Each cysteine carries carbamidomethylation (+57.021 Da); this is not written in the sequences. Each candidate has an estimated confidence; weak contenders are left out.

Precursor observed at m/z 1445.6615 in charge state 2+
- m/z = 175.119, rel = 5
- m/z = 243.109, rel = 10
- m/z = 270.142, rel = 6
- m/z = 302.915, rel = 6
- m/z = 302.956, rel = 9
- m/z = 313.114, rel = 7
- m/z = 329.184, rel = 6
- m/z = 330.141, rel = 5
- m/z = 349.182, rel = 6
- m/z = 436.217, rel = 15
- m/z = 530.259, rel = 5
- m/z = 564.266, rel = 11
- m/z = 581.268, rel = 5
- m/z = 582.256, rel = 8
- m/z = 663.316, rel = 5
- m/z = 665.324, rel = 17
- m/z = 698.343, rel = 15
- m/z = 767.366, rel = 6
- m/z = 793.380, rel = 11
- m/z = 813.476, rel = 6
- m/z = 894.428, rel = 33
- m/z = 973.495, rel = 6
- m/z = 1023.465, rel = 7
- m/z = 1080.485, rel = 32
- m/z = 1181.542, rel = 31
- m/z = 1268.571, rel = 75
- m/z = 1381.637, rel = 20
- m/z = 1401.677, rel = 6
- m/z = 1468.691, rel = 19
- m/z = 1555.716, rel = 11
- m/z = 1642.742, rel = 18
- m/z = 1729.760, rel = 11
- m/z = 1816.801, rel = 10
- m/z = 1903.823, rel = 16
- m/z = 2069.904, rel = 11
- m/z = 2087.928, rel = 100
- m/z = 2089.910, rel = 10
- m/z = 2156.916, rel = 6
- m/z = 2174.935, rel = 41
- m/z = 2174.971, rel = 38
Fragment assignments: y1 = 175.119, int(QN) = 243.109, b3 = 329.184, int(QNS) = 330.141, y3 = 349.182, y4 = 436.217, b5 = 530.259, y5 = 564.266, y6 = 665.324, b7-H2O = 698.343, y7 = 793.380, y8 = 894.428, y9 = 1023.465, y10 = 1080.485, y11 = 1181.542, y12 = 1268.571, y13 = 1381.637, y14 = 1468.691, y15 = 1555.716, y16 = 1642.742, y17 = 1729.760, y18 = 1816.801, y19 = 1903.823, y21-H2O = 2069.904, y21 = 2087.928, y22-H2O = 2156.916, y22 = 2174.971
Candidate: TVQNSSVSPSSSSSSSLSTGETQTQSSSR
Probability correct: 99%
Modified residues: none
Backbone bonds with an ion: 22 of 28
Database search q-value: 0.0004

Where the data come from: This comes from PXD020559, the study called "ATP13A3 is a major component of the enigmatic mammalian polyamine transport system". Organism of origin: Cricetulus griseus. The study asks why mutant Chinese hamster ovary cells (CHO-MG) take up less polyamine and resist the polyamine synthesis inhibitor MGBG. Label-free membrane proteomics compared four biological replicates each of wild-type CHO and CHO-MG cells, alongside genome sequencing and knockdown or complementation of ATP13A3. Digestion: trypsin. The mass spectrometer used for acquisition was Q Exactive HF. The software merged each recognised isotope cluster into one peak at charge 1.